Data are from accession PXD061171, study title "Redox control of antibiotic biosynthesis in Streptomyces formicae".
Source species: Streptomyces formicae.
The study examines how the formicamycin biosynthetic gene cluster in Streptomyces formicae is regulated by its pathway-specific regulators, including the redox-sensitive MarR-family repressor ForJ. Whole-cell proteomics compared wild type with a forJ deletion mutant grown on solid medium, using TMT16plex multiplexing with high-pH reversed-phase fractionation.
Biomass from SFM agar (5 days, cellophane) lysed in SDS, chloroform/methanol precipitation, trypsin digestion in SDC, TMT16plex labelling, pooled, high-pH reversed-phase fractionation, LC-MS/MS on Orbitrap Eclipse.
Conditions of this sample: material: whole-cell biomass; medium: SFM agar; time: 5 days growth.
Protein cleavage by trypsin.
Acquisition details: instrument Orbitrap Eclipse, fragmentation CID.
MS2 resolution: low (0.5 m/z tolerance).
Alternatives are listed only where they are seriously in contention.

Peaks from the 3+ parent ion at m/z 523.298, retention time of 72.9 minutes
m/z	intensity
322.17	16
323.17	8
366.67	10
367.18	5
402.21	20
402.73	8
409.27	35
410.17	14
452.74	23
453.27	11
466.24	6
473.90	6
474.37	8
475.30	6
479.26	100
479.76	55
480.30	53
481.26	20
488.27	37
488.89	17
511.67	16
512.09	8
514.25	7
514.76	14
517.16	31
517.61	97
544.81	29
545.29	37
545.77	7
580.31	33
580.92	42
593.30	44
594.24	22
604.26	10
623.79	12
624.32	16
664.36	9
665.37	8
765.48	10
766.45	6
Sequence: (tmtpro)-AVEQATALASFR
Chance of being right: 99%
Modified residues: a TMTpro tag on the N-terminus | Formula: C63[13C]7H115N17[15N]2O21 | Calculated monoisotopic mass: 1566.8690 Da | Backbone bonds with an ion: 7 of 11 | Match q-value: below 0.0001 | Protein match: Probable helicase HelY (KY5_1432c, A0A291Q3V7) | Residues: 18-29 | Species: Streptomyces formicae | Observed mass: 1566.872 Da
Identified fragments: 322.17 y2, 409.27 y3, 452.74 b6 2+, 473.90 y9-H2O 2+, 479.26 b7-H2O 2+, 488.27 b7 2+, 517.61 prec-H2O 3+, 545.29 b8 2+, 580.31 b9 2+, 593.30 y5, 594.24 y5 isotope, 604.26 b3, 624.32 b10 2+, 664.36 y6, 765.48 y7, 766.45 y7 isotope